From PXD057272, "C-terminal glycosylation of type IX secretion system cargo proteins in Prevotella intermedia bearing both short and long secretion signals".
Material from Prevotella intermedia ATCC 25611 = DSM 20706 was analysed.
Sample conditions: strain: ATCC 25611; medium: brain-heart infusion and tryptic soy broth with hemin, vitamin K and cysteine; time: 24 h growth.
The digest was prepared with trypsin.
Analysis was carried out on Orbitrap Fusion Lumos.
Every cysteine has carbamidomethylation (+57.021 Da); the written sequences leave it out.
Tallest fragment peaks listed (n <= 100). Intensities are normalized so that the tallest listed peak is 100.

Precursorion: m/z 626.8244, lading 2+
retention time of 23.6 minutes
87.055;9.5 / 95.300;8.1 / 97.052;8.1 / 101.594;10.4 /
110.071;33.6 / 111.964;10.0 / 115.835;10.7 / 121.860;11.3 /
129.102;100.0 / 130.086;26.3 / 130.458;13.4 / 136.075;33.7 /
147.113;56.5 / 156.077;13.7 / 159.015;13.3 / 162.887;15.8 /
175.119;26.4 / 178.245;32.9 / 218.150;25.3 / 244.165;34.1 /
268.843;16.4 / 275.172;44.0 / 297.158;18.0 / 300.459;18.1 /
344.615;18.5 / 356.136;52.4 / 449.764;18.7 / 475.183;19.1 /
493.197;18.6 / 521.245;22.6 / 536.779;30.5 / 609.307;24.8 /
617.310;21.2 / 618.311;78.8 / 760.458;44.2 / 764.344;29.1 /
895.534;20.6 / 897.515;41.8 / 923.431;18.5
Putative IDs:
* W[+31.9898]HHGTLTIGAK [90%]
Mods: dioxidation on W1 | Monoisotopic mass: 1251.6360 Da | Matched intensity: 54% | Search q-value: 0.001 | Precursor neutral mass: 1251.634 Da
Peak annotations: 110.071 is imm H, 129.102 is y1-18, 130.086 is y1-17, 147.113 is y1, 218.150 is y2, 275.172 is y3, 356.136 is b2, 475.183 is b3-18, 493.197 is b3, 618.311 is p-17^2, 760.458 is y8, 764.344 is b6, 897.515 is y9